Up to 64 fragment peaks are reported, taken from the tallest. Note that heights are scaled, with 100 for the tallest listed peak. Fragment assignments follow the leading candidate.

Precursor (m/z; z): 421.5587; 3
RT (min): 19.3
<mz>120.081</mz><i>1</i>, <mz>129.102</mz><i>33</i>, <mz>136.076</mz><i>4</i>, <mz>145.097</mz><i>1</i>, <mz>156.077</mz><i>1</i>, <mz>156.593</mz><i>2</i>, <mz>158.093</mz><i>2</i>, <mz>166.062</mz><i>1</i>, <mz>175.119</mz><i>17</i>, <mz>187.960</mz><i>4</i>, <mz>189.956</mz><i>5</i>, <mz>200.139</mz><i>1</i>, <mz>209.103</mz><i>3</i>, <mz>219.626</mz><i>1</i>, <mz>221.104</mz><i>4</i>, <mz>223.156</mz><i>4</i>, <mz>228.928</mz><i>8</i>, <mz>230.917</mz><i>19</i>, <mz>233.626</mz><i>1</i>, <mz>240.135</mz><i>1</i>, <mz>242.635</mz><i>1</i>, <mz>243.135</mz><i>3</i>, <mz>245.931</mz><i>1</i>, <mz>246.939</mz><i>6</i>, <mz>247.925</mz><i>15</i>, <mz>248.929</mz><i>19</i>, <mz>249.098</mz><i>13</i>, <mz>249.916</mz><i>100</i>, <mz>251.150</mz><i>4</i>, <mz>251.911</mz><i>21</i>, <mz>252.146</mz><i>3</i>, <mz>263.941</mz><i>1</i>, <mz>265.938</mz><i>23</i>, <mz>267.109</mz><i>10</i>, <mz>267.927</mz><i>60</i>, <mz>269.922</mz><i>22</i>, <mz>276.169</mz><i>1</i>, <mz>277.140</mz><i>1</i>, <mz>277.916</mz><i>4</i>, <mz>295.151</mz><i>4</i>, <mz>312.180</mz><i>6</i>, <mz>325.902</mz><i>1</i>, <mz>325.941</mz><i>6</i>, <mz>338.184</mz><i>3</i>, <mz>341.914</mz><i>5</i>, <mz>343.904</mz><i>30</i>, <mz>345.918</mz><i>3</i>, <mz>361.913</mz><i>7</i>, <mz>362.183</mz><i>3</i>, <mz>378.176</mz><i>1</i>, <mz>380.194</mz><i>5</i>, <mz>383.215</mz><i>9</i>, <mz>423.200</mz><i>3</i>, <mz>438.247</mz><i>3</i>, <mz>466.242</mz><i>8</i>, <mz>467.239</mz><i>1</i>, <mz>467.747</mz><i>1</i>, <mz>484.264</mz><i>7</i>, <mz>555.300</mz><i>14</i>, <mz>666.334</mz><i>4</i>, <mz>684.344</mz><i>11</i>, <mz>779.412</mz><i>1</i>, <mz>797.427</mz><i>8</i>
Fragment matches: 175.119 -> y(1), 312.180 -> y(2), 156.593 -> y(2) 2+, 383.215 -> y(3), 484.264 -> y(4), 242.635 -> y(4) 2+, 555.300 -> y(5), 684.344 -> y(6), 797.427 -> y(7), 467.747 -> y(8) 2+, 200.139 -> b(2), 466.242 -> b(4), 233.626 -> b(4) 2+, 779.412 -> b(7), 158.093 -> y(1)-NH3, 295.151 -> y(2)-NH3, 467.239 -> y(4)-NH3, 666.334 -> y(6)-H2O, 438.247 -> a(4)
Candidates, best first:
#1 AKEHLEATAHR [0.99]
Molecular formula: C53H87N19O17 | Theoretical neutral mass: 1261.6527 Da | Mass error: +1.2 ppm | Measured neutral mass: 1261.654 Da

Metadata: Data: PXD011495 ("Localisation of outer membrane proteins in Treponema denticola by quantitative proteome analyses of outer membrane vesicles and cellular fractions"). The analysed material came from Treponema denticola ATCC 35405. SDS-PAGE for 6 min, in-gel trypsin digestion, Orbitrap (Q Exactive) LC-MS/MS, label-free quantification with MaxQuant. The sample: strain: ATCC 35405. Cleaved with trypsin. Analysis was carried out on Q Exactive.